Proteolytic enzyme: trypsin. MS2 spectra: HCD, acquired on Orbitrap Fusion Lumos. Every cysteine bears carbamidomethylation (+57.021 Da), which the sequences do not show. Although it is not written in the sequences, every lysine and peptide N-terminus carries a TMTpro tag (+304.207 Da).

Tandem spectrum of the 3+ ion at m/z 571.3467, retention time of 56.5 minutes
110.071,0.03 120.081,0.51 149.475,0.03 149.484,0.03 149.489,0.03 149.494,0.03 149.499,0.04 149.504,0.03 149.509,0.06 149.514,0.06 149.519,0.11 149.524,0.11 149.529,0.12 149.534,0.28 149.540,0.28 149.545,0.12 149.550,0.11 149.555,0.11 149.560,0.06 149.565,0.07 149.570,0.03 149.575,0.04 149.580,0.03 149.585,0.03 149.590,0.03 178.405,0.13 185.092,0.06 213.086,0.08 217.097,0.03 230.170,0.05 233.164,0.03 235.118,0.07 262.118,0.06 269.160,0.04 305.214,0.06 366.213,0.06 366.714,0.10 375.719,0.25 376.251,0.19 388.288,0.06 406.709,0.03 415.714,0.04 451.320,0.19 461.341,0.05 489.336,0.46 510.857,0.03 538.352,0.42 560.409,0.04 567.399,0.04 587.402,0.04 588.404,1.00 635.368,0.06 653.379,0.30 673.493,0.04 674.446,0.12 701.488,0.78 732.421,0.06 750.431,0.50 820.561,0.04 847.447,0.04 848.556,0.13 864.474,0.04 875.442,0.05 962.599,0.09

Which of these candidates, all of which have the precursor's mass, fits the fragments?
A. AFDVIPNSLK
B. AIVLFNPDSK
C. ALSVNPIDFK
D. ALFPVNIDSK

B, sequence AIVLFNPDSK.

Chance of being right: 0.99
Fragment matches: 588.404 = b3; 701.488 = b4; 120.081 = imm. F; 750.431 = y4; 489.336 = b2; 538.352 = y2; 653.379 = y3; 375.719 = y4^2; 376.251 = b1; 451.320 = y1; 848.556 = b5; 366.714 = y4-18^2; 962.599 = b6; 213.086 = int PD; 262.118 = int FN; 185.092 = int PD-28; 635.368 = y3-18; 305.214 = intact tag; 732.421 = y4-18; 461.341 = a2; 864.474 = y5; 820.561 = a5; 673.493 = a4; 560.409 = a3; 847.447 = y5-17